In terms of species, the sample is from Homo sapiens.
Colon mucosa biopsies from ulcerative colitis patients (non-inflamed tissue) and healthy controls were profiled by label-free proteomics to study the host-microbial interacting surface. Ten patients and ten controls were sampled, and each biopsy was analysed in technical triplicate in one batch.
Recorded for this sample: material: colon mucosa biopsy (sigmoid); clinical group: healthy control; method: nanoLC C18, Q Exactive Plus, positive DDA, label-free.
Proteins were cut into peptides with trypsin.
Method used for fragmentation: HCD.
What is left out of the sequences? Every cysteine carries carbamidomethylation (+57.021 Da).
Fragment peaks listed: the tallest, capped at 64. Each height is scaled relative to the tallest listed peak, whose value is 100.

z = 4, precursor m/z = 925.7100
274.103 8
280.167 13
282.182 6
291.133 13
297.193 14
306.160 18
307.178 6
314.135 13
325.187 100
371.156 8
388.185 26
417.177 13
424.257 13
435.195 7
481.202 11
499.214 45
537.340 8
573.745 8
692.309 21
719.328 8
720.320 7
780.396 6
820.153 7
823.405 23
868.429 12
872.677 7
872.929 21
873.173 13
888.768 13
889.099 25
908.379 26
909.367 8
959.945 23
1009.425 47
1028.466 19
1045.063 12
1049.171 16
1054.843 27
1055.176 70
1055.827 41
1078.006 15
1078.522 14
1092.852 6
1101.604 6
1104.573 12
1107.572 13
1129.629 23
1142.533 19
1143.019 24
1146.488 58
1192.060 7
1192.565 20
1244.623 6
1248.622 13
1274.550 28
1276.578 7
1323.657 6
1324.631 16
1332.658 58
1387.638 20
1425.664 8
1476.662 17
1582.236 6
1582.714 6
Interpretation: VIPNLPSEGQ(+0.98)PALVEVHSMEALLQHTSEQEEMR (moderate, 70%) or VIPNLPSEGQPALVEVHSMEALLQHTSEQEEMR picked at isotope +1 (very low, 30%)
The extra dalton could be deamidation or an isotope peak.
Source protein: Protein transport protein Sec16A (SEC16A, O15027) | Residues: 1463-1495
Peak labels, assuming the first: int. SEG at 274.103; int. PAL at 282.182; y2 at 306.160; int. PSE at 314.135; int. IPN at 325.187; int. PSEG at 371.156; b4 at 424.257; y3 at 435.195; b5 at 537.340; y9 2+ at 573.745; y5 at 692.309; y23 3+ at 888.768; y23 3+ isotope at 889.099; y7 at 908.379; y16 2+ at 959.945; y8 at 1009.425; y17 2+ at 1028.466; y28 3+ at 1055.176; y18 2+ at 1078.006; y29 3+ at 1092.852; y19 2+ at 1142.533; y9 at 1146.488; y20 2+ at 1192.060; y10 at 1274.550; y23-H2O 2+ at 1323.657; y23 2+ at 1332.658; y11 at 1387.638; y25 2+ at 1425.664; y28 2+ at 1582.236